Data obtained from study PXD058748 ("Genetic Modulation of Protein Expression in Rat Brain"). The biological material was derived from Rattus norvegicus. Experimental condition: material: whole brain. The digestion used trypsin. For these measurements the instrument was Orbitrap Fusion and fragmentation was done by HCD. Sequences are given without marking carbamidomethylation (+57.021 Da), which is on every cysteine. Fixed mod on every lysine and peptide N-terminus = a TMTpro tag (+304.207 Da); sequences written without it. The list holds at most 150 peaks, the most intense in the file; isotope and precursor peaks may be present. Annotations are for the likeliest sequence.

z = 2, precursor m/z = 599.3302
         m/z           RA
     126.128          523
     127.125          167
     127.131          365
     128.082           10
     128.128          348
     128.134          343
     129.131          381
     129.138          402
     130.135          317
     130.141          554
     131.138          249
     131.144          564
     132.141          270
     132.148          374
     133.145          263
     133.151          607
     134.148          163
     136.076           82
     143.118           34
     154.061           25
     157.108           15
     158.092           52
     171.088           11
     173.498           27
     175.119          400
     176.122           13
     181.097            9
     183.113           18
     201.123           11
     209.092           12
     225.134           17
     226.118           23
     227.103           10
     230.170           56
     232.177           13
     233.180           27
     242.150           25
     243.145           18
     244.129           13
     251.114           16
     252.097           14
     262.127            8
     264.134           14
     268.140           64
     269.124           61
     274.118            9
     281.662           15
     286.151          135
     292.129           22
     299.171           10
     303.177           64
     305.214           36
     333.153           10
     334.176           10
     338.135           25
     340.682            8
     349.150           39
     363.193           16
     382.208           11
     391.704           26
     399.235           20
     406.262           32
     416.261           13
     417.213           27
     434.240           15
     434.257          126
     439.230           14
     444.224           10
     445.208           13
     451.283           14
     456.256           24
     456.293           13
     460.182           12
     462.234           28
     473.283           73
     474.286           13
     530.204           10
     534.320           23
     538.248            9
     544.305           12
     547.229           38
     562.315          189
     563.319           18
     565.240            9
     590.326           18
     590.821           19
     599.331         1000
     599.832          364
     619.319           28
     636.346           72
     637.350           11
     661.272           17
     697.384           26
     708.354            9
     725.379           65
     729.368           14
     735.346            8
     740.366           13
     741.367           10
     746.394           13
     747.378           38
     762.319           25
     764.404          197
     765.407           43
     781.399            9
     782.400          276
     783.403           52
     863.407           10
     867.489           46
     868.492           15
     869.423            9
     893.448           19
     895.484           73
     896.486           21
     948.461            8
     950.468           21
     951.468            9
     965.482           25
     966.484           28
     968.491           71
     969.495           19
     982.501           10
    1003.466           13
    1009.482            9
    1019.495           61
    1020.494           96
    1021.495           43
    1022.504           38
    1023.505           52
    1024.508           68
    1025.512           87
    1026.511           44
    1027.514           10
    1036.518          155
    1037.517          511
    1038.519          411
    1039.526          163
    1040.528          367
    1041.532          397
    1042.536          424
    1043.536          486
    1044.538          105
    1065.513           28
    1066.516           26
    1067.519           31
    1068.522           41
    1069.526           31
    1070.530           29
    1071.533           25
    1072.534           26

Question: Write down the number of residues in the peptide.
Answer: 7 amino acid residues.

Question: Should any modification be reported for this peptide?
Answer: No, nothing to report.

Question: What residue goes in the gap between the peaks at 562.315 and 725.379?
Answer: Gap 163.064: tyrosine (Y), residue mass 163.063.

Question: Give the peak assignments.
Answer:
175.119 → y1 +R
303.177 → y2 +Q
416.261 → y3 +I
473.283 → y4 +G
636.346 → y5 +Y
764.404 → y6 +Q
434.257 → b1 +E
562.315 → b2 +Q
725.379 → b3 +Y
782.400 → b4 +G
895.484 → b5 +I
157.108 → y1-H2O
158.092 → y1-NH3
286.151 → y2-NH3
399.235 → y3-NH3
456.256 → y4-NH3
619.319 → y5-NH3
747.378 → y6-NH3
544.305 → b2-H2O
708.354 → b3-NH3
406.262 → a1
534.320 → a2
697.384 → a3
867.489 → a5
590.326 → prec-H2O^2
590.821 → prec-NH3^2
599.331 → prec^2
299.171 → int GIQ
334.176 → int YGI
349.150 → int QYG
462.234 → int QYGI
136.076 → immonium Y
305.214 → cleaved tag
126.128 → reporter ion
127.125 → reporter ion
127.131 → reporter ion
128.128 → reporter ion
128.134 → reporter ion
129.131 → reporter ion
129.138 → reporter ion
130.135 → reporter ion
130.141 → reporter ion
131.138 → reporter ion
131.144 → reporter ion
132.141 → reporter ion
132.148 → reporter ion
133.145 → reporter ion
133.151 → reporter ion
134.148 → reporter ion
176.122 → y1 M+1
474.286 → y4 M+1
563.319 → b2 M+1
599.832 → prec^2 M+1
637.350 → y5 M+1
765.407 → y6 M+1
783.403 → b4 M+1
868.492 → a5 M+1
896.486 → b5 M+1

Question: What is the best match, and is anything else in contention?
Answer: EQYGIQR (confident)

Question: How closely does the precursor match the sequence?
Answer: The calculated m/z equals 599.3310; accordingly, the error equals -1.3 ppm.

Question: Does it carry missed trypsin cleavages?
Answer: None present.

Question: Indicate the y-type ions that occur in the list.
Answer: y1, y2, y3, y4, y5 and y6.

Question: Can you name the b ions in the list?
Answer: b1, b2, b3, b4 and b5.